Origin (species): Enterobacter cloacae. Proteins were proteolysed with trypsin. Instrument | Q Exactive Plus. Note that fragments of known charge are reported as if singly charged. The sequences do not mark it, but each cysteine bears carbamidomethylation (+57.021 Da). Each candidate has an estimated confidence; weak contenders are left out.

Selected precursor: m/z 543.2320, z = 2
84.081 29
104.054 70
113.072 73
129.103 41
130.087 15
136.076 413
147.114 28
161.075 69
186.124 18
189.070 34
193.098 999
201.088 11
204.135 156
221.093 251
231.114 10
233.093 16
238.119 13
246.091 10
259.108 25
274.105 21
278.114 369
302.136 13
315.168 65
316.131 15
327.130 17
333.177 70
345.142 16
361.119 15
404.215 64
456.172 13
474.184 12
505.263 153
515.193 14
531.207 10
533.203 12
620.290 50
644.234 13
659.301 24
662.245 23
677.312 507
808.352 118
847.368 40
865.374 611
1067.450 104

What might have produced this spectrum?
GYGMGDTAEGK 99%

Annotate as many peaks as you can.
84.081 -> Imm-K-NH3, 104.054 -> Imm-M, 129.103 -> y1-H2O, 130.087 -> y1-NH3, 136.076 -> Imm-Y, 147.114 -> y1, 161.075 -> internal-GM-CO, 186.124 -> y2-H2O, 189.070 -> internal-GM, 193.098 -> a2, 201.088 -> internal-AE, 204.135 -> y2, 221.093 -> b2, 246.091 -> internal-GMG, 274.105 -> internal-GDT, 278.114 -> b3, 302.136 -> y6-NH3 2+, 315.168 -> y3-H2O, 333.177 -> y3, 345.142 -> internal-GDTA, 361.119 -> internal-GMGD, 404.215 -> y4, 505.263 -> y5, 620.290 -> y6, 659.301 -> y7-H2O, 677.312 -> y7, 808.352 -> y8, 847.368 -> y9-H2O, 865.374 -> y9

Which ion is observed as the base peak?
Assignment for m/z 193.098: a2, i.e. the first 2 residues (GY), charge 1+, minus CO.

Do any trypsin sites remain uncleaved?
Count: 0.